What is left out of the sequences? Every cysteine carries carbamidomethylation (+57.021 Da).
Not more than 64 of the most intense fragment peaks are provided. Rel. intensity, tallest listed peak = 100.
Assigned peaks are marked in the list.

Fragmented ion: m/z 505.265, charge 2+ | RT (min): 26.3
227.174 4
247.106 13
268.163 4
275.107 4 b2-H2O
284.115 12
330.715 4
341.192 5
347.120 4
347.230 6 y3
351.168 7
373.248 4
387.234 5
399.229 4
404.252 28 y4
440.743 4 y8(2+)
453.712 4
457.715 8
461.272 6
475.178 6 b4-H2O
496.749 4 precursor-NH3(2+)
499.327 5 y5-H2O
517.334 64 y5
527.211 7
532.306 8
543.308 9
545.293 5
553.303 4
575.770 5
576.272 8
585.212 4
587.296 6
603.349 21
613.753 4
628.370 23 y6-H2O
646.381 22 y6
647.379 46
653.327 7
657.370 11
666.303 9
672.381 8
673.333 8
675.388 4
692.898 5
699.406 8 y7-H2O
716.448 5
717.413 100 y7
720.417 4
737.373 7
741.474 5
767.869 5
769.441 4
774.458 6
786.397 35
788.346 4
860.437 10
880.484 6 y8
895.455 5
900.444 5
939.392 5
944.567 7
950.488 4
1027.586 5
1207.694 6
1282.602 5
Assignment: EYAELGSIK (firm, 99%)
PTMs: none; Intensity explained: 42%; Bond coverage: 6 of 8; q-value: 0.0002; Taxon: Flavobacterium johnsoniae; Observed mass: 1008.515 Da; Stretches of unproven order: S7-K9

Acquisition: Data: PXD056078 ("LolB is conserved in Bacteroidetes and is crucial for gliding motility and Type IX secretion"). The sample derives from Flavobacterium johnsoniae. Proteolytic enzyme: trypsin. Source instrument: timsTOF Pro.